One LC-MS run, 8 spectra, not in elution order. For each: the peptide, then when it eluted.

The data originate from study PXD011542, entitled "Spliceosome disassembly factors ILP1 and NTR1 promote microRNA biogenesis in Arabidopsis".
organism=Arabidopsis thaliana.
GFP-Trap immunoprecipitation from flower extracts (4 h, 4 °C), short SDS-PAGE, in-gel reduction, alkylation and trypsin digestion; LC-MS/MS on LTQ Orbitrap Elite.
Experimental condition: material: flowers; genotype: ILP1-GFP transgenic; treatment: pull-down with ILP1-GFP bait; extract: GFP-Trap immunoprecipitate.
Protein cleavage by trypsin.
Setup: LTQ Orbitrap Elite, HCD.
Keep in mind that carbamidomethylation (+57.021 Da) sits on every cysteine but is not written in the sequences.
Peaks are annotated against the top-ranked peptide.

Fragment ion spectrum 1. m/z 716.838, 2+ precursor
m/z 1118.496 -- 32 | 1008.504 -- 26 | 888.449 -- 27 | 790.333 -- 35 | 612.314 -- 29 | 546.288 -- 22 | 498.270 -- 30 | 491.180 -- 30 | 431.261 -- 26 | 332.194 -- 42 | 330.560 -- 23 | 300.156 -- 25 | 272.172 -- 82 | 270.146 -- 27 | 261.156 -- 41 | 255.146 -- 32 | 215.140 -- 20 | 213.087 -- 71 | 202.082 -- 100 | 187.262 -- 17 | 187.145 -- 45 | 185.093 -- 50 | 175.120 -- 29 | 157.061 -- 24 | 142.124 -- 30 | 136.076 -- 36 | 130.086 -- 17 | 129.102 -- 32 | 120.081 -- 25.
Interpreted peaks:
175.120  y1 +R
272.172  y2 +P
498.270  y4 +PE
612.314  y5 +N
888.449  y7 +YL
1118.496  y9 +DD
202.082  b2 +SN
255.146  y2-NH3
136.076  Y immonium
Suggested sequence: SNIDDYLNPEPR
Confidence: 99%
Recorded at 35.9 min

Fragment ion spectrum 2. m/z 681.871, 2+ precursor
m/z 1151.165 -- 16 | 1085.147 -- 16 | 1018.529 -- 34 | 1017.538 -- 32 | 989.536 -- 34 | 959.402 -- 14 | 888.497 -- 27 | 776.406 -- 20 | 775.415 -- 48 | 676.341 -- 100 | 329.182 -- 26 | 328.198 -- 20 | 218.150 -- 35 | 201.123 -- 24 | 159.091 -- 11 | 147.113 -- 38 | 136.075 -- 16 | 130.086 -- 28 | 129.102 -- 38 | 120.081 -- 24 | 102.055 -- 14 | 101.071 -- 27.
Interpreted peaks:
147.113  y1 +K
218.150  y2 +A
676.341  b5
775.415  b6 +V
888.497  b7 +L
1017.538  b8 +E
129.102  y1-H2O
130.086  y1-NH3
201.123  y2-NH3
328.198  y3-H2O
329.182  y3-NH3
101.071  Q immonium
102.055  E immonium
136.075  Y immonium
Suggested sequence: RYQLDVLEQAK
Confidence: 99%
Recorded at 35.3 min

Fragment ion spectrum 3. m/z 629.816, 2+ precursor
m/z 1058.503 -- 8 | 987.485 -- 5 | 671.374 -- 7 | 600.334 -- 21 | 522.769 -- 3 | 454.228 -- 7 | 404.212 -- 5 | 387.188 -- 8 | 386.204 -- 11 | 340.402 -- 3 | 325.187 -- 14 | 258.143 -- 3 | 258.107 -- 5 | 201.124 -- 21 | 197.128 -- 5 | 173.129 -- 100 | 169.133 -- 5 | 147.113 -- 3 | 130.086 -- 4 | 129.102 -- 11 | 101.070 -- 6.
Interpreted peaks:
147.113  y1 +K
404.212  y3 +QE
600.334  y5 +PV
671.374  y6 +A
987.485  y9 +DSN
1058.503  y10 +A
201.124  b2 +TV
387.188  b4 +AD
129.102  y1-H2O
130.086  y1-NH3
258.143  y2-H2O
386.204  y3-H2O
173.129  a2
169.133  int. PV-CO
197.128  int. PV
258.107  int. QE
325.187  int. PVQ
454.228  int. PVQE
101.070  Q immonium
Suggested sequence: TVADSNAPVQEK
Confidence: 99%
Recorded at 23.9 min

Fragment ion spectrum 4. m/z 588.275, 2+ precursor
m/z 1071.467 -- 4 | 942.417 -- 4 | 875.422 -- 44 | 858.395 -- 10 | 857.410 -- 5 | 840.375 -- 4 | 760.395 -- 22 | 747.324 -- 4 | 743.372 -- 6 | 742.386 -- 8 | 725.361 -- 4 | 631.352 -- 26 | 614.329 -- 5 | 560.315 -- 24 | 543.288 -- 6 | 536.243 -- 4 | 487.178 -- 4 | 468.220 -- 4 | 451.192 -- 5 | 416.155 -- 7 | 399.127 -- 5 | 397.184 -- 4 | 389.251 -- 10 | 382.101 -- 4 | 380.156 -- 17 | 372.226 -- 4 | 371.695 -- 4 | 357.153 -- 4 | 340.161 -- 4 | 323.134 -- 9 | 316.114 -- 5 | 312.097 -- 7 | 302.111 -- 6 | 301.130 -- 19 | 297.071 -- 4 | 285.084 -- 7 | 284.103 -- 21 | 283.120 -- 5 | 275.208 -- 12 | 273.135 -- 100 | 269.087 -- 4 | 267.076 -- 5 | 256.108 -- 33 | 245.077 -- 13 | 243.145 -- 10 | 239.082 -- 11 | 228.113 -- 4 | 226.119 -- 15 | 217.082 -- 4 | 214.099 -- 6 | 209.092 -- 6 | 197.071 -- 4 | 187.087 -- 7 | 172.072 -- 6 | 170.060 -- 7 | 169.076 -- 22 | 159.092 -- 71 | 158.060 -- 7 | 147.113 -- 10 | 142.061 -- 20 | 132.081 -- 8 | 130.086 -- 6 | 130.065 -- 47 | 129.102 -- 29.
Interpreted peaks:
147.113  y1 +K
275.208  y2 +K
389.251  y3 +N
560.315  y5 +GN
631.352  y6 +A
760.395  y7 +E
875.422  y8 +D
301.130  b2 +NW
416.155  b3 +D
129.102  y1-H2O
130.086  y1-NH3
372.226  y3-NH3
543.288  y5-NH3
614.329  y6-NH3
742.386  y7-H2O
743.372  y7-NH3
371.695  y7-H2O^2+
857.410  y8-H2O
858.395  y8-NH3
283.120  b2-H2O
284.103  b2-NH3
399.127  b3-NH3
273.135  a2
172.072  int. GN
217.082  int. DE-CO
243.145  int. NK
245.077  int. DE
302.111  int. WD
316.114  int. DEA
357.153  int. AGNN
159.092  W immonium
Suggested sequence: NWDEAGNNKK
Confidence: 99%
Recorded at 23.6 min

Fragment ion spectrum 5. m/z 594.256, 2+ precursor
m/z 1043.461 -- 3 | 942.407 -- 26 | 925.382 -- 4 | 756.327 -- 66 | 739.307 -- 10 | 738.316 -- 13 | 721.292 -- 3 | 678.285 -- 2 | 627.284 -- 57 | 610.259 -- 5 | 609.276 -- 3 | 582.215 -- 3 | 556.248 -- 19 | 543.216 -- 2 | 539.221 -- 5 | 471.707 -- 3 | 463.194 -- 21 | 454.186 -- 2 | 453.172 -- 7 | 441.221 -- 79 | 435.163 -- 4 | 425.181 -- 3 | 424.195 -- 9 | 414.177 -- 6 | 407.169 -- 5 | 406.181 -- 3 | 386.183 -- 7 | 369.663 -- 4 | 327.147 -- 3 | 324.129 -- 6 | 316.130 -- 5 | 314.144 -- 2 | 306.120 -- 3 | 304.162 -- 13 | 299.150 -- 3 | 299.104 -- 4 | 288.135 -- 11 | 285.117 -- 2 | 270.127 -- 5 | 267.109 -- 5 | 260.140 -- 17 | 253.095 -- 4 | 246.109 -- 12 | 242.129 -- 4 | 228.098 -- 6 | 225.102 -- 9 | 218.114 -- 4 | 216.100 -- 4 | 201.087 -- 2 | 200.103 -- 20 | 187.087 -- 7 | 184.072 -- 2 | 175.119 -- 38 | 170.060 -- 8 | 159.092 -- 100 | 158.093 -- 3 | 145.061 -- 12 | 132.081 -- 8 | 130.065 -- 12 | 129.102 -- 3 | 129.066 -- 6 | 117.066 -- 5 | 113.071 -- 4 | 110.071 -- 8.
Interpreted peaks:
175.119  y1 +R
304.162  y2 +E
441.221  y3 +H
556.248  y4 +D
627.284  y5 +A
314.144  y5^2+
756.327  y6 +E
942.407  y7 +W
471.707  y7^2+
1043.461  y8 +T
145.061  b2 +SG
246.109  b3 +T
158.093  y1-NH3
424.195  y3-NH3
539.221  y4-NH3
609.276  y5-H2O
610.259  y5-NH3
738.316  y6-H2O
739.307  y6-NH3
369.663  y6-H2O^2+
925.382  y7-NH3
463.194  y7-NH3^2+
228.098  b3-H2O
414.177  b4-H2O
543.216  b5-H2O
117.066  a2
218.114  a3
201.087  int. EA
253.095  int. DH
260.140  int. TW-CO
267.109  int. HE
288.135  int. TW
316.130  int. WE
324.129  int. ADH
453.172  int. EADH
110.071  H immonium
159.092  W immonium
Suggested sequence: SGTWEADHER
Confidence: 99%
Recorded at 24.8 min

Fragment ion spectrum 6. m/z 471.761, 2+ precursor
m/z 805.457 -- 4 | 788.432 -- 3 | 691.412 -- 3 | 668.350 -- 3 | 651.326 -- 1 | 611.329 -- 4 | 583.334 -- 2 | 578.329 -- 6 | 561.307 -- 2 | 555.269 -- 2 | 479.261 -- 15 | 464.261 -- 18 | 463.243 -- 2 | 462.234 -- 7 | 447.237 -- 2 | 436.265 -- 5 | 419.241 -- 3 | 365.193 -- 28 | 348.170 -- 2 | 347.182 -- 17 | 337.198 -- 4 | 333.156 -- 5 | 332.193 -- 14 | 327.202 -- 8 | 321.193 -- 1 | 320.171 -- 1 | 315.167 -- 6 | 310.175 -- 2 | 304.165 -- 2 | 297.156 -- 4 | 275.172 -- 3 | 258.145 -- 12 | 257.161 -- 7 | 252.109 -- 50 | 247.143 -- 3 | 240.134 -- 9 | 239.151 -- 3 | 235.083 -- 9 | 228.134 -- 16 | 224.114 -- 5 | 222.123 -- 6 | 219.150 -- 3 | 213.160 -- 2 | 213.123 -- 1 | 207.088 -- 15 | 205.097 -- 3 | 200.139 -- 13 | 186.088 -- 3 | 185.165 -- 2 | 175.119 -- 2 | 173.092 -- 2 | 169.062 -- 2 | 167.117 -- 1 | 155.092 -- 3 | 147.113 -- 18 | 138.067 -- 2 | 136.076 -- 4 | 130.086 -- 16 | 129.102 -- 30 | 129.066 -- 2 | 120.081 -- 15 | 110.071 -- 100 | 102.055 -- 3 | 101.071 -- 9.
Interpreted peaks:
147.113  y1 +K
275.172  y2 +Q
332.193  y3 +G
479.261  y4 +F
240.134  y4^2+
578.329  y5 +V
691.412  y6 +I
805.457  y7 +N
252.109  b2 +HN
365.193  b3 +I
464.261  b4 +V
611.329  b5 +F
668.350  b6 +G
129.102  y1-H2O
130.086  y1-NH3
257.161  y2-H2O
258.145  y2-NH3
315.167  y3-NH3
462.234  y4-NH3
561.307  y5-NH3
788.432  y7-NH3
235.083  b2-NH3
347.182  b3-H2O
348.170  b3-NH3
447.237  b4-NH3
651.326  b6-NH3
224.114  a2
337.198  a3
436.265  a4
583.334  a5
463.243  precursor-NH3^2+
185.165  int. IV-CO
186.088  int. GQ
200.139  int. NI-CO
205.097  int. FG
213.160  int. IV
219.150  int. VF-CO
228.134  int. NI
247.143  int. VF
304.165  int. VFG
327.202  int. NIV
333.156  int. FGQ
101.071  Q immonium
110.071  H immonium
120.081  F immonium
Suggested sequence: HNIVFGQK
Confidence: 99%
Recorded at 27.5 min

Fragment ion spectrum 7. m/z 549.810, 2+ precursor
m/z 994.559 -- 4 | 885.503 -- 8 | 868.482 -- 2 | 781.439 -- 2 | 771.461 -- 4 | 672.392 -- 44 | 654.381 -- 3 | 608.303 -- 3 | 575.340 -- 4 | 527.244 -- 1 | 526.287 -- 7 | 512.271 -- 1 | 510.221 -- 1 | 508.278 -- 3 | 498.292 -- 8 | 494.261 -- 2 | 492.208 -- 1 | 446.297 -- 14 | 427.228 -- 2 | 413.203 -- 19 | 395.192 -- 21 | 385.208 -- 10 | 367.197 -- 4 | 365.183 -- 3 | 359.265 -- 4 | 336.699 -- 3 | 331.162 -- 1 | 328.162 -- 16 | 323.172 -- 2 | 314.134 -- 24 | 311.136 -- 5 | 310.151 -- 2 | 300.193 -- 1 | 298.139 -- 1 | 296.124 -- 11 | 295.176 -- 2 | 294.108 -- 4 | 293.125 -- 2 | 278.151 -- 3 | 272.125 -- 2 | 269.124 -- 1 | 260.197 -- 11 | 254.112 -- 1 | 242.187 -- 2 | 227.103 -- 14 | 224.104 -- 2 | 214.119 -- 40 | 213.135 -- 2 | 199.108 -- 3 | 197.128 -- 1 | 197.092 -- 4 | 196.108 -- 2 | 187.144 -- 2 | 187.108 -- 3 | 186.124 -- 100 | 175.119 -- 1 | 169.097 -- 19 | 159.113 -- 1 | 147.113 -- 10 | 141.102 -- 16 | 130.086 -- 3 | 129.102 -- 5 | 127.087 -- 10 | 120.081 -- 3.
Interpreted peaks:
147.113  y1 +K
260.197  y2 +L
359.265  y3 +V
446.297  y4 +S
575.340  y5 +E
672.392  y6 +P
336.699  y6^2+
771.461  y7 +V
885.503  y8 +N
214.119  b2 +NV
328.162  b3 +N
427.228  b4 +V
129.102  y1-H2O
130.086  y1-NH3
242.187  y2-H2O
654.381  y6-H2O
868.482  y8-NH3
196.108  b2-H2O
197.092  b2-NH3
310.151  b3-H2O
311.136  b3-NH3
186.124  a2
159.113  int. SV-CO
169.097  int. SV-H2O
187.108  int. SV
197.128  int. VP
199.108  int. PE-CO
227.103  int. PE
296.124  int. PES-H2O
300.193  int. SVL
314.134  int. PES
413.203  int. VPES
526.287  int. PESVL
Suggested sequence: NVNVPESVLK
Confidence: 99%
Recorded at 32.5 min

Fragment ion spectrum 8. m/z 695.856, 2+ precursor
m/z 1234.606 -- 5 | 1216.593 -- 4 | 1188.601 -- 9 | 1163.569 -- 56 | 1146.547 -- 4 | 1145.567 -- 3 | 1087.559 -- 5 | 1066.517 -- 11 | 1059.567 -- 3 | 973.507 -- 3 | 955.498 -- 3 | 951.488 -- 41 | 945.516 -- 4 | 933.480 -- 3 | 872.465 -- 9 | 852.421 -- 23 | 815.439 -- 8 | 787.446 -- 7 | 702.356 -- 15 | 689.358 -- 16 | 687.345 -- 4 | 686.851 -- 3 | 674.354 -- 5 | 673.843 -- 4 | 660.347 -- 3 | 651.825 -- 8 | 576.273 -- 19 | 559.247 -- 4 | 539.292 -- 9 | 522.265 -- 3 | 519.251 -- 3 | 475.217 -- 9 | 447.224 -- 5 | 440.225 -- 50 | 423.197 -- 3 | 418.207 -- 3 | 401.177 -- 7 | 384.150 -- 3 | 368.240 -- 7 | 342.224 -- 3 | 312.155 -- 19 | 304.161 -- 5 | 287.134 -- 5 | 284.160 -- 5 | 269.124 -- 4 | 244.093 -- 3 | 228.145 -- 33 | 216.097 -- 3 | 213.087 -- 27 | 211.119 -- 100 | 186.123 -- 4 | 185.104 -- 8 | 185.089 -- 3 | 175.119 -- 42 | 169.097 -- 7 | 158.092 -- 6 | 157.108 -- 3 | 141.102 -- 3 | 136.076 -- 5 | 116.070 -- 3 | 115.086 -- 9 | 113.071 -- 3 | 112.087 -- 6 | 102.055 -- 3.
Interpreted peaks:
175.119  y1 +R
304.161  y2 +E
418.207  y3 +N
519.251  y4 +T
576.273  y5 +G
689.358  y6 +L
852.421  y7 +Y
951.488  y8 +V
1066.517  y9 +D
1163.569  y10 +P
228.145  b2 +AR
440.225  b4 +PD
539.292  b5 +V
702.356  b6 +Y
815.439  b7 +L
872.465  b8 +G
973.507  b9 +T
1087.559  b10 +N
1216.593  b11 +E
157.108  y1-H2O
158.092  y1-NH3
287.134  y2-NH3
401.177  y3-NH3
559.247  y5-NH3
933.480  y8-H2O
1145.567  y10-H2O
1146.547  y10-NH3
651.825  y11-NH3^2+
211.119  b2-NH3
423.197  b4-NH3
522.265  b5-NH3
955.498  b9-H2O
787.446  a7
945.516  a9
1188.601  a11
686.851  precursor-H2O^2+
687.345  precursor-NH3^2+
213.087  int. PD
216.097  int. TN
244.093  int. NE
312.155  int. PDV
475.217  int. PDVY
102.055  E immonium
112.087  R-NH3 immonium
136.076  Y immonium
Suggested sequence: ARPDVYLGTNER
Confidence: 99%
Recorded at 27.5 min